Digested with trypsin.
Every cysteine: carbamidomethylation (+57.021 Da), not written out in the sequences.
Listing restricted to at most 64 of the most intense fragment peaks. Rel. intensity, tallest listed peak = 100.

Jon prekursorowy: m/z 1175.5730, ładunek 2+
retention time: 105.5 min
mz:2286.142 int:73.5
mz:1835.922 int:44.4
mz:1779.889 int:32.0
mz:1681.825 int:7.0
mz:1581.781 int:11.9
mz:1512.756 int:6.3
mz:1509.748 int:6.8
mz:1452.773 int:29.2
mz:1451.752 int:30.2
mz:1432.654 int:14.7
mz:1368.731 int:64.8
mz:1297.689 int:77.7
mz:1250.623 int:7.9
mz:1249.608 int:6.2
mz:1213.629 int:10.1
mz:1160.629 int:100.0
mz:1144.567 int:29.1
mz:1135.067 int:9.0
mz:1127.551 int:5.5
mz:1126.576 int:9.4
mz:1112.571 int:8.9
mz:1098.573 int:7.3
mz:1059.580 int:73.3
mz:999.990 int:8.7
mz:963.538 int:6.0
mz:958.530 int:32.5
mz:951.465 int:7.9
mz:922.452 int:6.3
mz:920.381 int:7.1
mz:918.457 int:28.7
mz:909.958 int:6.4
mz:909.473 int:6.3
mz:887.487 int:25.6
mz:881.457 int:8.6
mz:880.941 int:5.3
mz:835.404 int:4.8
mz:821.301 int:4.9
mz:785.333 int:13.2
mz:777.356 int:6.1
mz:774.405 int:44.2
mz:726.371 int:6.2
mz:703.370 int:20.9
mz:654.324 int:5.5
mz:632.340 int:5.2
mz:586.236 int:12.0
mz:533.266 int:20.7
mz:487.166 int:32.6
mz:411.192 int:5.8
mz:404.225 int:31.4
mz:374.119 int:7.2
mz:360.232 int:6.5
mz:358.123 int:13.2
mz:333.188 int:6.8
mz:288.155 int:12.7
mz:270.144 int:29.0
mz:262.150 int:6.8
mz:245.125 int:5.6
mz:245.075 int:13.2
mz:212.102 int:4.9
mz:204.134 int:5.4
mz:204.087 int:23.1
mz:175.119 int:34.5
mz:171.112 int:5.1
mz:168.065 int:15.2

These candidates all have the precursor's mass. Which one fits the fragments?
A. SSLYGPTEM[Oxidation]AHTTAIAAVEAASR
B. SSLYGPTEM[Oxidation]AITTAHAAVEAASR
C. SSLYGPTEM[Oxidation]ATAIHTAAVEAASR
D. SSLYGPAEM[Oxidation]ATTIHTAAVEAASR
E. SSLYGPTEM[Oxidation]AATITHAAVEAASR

Answer: A

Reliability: almost certain
Peak identities: int AV = 171.112, y1 = 175.119, y2-NH3 = 245.125, y2 = 262.150, b3-H2O = 270.144, b3 = 288.155, y3 = 333.188, y4 = 404.225, y5 = 533.266, y6 = 632.340, y7 = 703.370, y8 = 774.405, y9 = 887.487, y10 = 958.530, y11 = 1059.580, y12 = 1160.629, y13 = 1297.689, y14 = 1368.731, y15-CH4SO = 1451.752, y19-CH4SO = 1835.922